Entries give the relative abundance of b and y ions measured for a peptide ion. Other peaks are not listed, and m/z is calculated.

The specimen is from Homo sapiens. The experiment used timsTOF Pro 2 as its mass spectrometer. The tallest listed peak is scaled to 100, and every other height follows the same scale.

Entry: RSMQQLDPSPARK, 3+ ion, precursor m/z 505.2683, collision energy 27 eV
[252.123] 89 b4^2
[316.153] 60 b5^2
[328.198] 100 y6^2
[375.181] 57 b3
[471.304] 51 y4
[503.239] 89 b4
[522.251] 50 b9^2
[631.298] 98 b5
[655.389] 53 y6
[744.382] 26 b6
[770.416] 28 y7
[859.409] 63 b7
[883.500] 33 y8
[1270.657] 13 y11

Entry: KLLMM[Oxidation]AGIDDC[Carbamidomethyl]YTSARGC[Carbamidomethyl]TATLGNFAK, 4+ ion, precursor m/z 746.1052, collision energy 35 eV
[317.177] 67 b5^2
[355.270] 58 b3
[479.261] 43 y4
[486.311] 44 b4
[536.283] 67 y5
[633.346] 100 b5
[648.330] 32 y12^2
[649.367] 53 y6
[704.383] 52 b6
[750.414] 63 y7
[761.405] 38 b7
[777.888] 46 y15^2
[821.452] 40 y8
[859.420] 86 y16^2
[874.489] 36 b8
[922.499] 31 y9
[939.435] 57 y17^2
[950.442] 72 b17^2
[989.516] 53 b9
[996.949] 30 y18^2
[1080.981] 90 b19^2
[1104.543] 84 b10
[1175.034] 44 y22^2
[1248.551] 29 y23^2

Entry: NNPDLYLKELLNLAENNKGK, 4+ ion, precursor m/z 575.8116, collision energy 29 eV
[437.243] 4 y8^2
[560.315] 26 y5
[600.817] 51 b10^2
[607.349] 58 y11^2
[671.870] 38 y12^2
[689.358] 100 y6
[714.380] 36 b12^2
[735.917] 58 y13^2
[760.395] 33 y7
[792.459] 27 y14^2
[830.404] 19 b7
[873.479] 32 y8
[987.522] 17 y9
[988.047] 46 y17^2
[1213.690] 31 y11
[1313.710] 27 b11
[1342.733] 27 y12

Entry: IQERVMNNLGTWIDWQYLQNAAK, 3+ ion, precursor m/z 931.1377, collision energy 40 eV
[403.230] 63 y4
[404.222] 65 y7^2
[493.248] 89 b8^2
[531.289] 58 y5
[549.790] 100 b9^2
[626.362] 57 b5
[644.373] 51 y6
[721.864] 58 b12^2
[757.403] 37 b6
[768.386] 64 y12^2
[778.406] 80 b13^2
[807.436] 95 y7
[835.920] 27 b14^2
[871.445] 30 b7
[928.959] 56 b15^2
[935.495] 56 y8
[960.984] 53 y16^2
[985.488] 78 b8
[992.989] 60 b16^2
[1074.520] 67 b17^2
[1098.572] 33 b9
[1121.574] 48 y9
[1133.060] 60 y19^2
[1155.594] 32 b10
[1236.601] 18 y10
[1256.642] 58 b11
[1275.632] 83 y21^2
[1349.685] 55 y11
[1442.721] 27 b12
[1535.764] 54 y12
[1555.805] 37 b13
[1670.832] 20 b14

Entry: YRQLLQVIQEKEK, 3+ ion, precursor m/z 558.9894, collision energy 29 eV
[276.155] 18 y2
[331.179] 37 y5^2
[387.721] 23 y6^2
[401.732] 84 b6^2
[404.250] 25 y3
[437.256] 28 y7^2
[448.230] 6 b3
[451.266] 31 b7^2
[533.293] 14 y4
[557.827] 23 y9^2
[561.314] 40 b4
[636.359] 30 b10^2
[661.352] 80 y5
[674.398] 76 b5
[756.449] 9 y12^2
[764.928] 20 b12^2
[774.436] 100 y6
[802.457] 76 b6
[873.504] 9 y7
[901.525] 43 b7
[1001.563] 12 y8
[1014.609] 15 b8
[1114.647] 14 y9

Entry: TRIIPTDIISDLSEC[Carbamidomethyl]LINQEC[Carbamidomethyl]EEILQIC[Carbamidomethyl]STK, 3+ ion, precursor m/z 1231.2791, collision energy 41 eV
[147.113] 7 y1
[335.193] 56 y3
[495.223] 75 y4
[608.307] 61 y5
[736.366] 64 y6
[849.450] 53 y7
[914.480] 58 b16^2
[1028.043] 65 b18^2
[1177.537] 59 y19^2
[1225.679] 36 b11
[1234.079] 100 y20^2
[1236.609] 93 b21^2
[1599.307] 23 b27^2

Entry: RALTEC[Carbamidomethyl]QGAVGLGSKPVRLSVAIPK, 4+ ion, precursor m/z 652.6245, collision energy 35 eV
[244.166] 52 y2
[357.250] 32 y3
[366.179] 67 b6^2
[430.208] 76 b7^2
[442.277] 49 b4
[442.290] 51 y8^2
[458.719] 89 b8^2
[494.237] 46 b9^2
[571.320] 66 b5
[604.398] 91 y11^2
[647.914] 40 y12^2
[676.425] 67 y13^2
[731.350] 84 b6
[732.967] 35 y14^2
[761.477] 100 y15^2
[811.012] 51 y16^2
[859.409] 47 b7
[875.041] 47 y18^2
[916.431] 34 b8
[939.070] 48 y19^2
[982.641] 12 y9
[987.468] 37 b9
[1019.086] 31 y20^2
[1079.693] 25 y10
[1086.536] 39 b10
[1126.121] 33 b22^2
[1143.557] 13 b11
[1256.642] 27 b12